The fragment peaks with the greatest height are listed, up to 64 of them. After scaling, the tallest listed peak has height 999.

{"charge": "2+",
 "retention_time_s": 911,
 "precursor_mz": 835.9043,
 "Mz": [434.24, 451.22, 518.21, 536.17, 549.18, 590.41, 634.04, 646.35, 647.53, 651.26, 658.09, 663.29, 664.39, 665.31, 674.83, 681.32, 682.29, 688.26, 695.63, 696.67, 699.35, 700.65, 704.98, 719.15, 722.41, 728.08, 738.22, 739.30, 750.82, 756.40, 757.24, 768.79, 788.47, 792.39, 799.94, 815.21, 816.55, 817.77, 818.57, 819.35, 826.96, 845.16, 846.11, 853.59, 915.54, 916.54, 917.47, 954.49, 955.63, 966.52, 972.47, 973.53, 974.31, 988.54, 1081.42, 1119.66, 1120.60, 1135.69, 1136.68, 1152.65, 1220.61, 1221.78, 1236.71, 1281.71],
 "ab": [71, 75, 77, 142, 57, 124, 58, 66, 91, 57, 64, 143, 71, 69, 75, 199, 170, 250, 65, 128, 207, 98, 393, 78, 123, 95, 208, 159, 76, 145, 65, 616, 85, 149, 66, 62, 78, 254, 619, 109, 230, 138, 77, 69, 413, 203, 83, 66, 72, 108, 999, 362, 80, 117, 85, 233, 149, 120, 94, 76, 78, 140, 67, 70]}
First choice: DFTSTFGPLDSLNTR (0.99)
Modified residues: none
Precursor error: -0.4 ppm
Share of listed intensity explained: 50%
Cleavages seen: 9 of 14
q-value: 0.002
Taxon: Mus musculus
Explained peaks: b(4)-NH3 at 434.24, b(4) at 451.22, y(5) at 590.41, b(6)-H2O at 681.32, b(6) at 699.35, y(13)^2 at 704.98, b(7) at 756.40, b(7) iso1 at 757.24, y(7) at 818.57, p-H2O^2 at 826.96, y(8) at 915.54, y(8) iso1 at 916.54, y(9)-H2O at 954.49, y(9)-NH3 at 955.63, b(9) at 966.52, y(9) at 972.47, y(9) iso1 at 973.53, b(10) at 1081.42, y(10) at 1119.66, y(10) iso1 at 1120.60, y(11) at 1220.61, b(12) at 1281.71

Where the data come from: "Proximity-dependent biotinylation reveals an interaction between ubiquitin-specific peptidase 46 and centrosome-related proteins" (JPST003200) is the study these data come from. Species: Mus musculus. Conditions of this sample: strain: Neuro2a; material: cells; treatment: biotin; extract: streptavidin pull-down, SDS-PAGE gel slice, in-gel trypsin digest; method: nanoLC C18, LTQ-Orbitrap Velos Pro, data-dependent CID. The proteins were cleaved with trypsin. The fragment scans are low resolution (about ±0.5 m/z).